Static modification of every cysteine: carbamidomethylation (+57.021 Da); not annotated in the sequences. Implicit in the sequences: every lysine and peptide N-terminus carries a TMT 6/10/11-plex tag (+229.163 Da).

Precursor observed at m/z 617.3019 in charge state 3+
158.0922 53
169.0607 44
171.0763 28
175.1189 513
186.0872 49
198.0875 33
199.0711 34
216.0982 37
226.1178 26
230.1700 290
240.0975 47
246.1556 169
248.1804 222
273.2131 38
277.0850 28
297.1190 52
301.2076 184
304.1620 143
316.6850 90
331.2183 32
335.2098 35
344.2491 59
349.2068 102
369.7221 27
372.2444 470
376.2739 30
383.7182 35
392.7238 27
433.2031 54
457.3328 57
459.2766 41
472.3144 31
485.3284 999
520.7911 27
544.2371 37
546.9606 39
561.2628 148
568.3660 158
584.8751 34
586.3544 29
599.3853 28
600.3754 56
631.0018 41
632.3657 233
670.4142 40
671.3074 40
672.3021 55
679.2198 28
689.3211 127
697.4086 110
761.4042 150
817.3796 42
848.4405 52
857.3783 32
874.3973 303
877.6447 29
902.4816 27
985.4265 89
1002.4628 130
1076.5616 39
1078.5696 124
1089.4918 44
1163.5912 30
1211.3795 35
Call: AALM(ox)ESQGQQQEER (prob. 0.99)
PTMs: oxidation on M4
Molecular formula: C71[13C]4H125N22[15N]O29S
Calculated mass: 1848.8839 Da
Mass error: -0.0 ppm
Matched intensity: 73%
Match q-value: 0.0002
Protein's organism: Homo sapiens
Stretches of unproven order: none
Assignments: 485.3284 [b3], 175.1189 [y1], 372.2444 [b2], 874.3973 [y7], 230.1700 [cleaved tag], 632.3657 [b4], 301.2076 [b1], 568.3660 [b4-CH4SO], 761.4042 [b5], 561.2628 [y4], 304.1620 [y2], 1002.4628 [y8], 689.3211 [y5], 697.4086 [b5-CH4SO], 985.4265 [y8-NH3], 344.2491 [a2], 457.3328 [a3], 433.2031 [y3], 158.0922 [y1-NH3], 848.4405 [b6], 186.0872 [internal QG], 1089.4918 [y9], 817.3796 [y6], 671.3074 [y5-H2O], 273.2131 [a1], 544.2371 [y4-NH3], 216.0982 [internal SQ], 198.0875 [internal SQ-H2O], 857.3783 [y7-NH3], 277.0850 [internal M(ox)E]

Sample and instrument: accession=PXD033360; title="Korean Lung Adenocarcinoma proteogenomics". Biological source: Homo sapiens. Experimental condition: material: lung tissue; clinical group: never-smoker lung adenocarcinoma without EGFR or ALK alteration; extract: tryptic peptides, high-pH reversed-phase fraction, global proteome; fraction: 3. Proteins were cut into peptides with trypsin. Mass spectrometer Q Exactive, fragmentation HCD.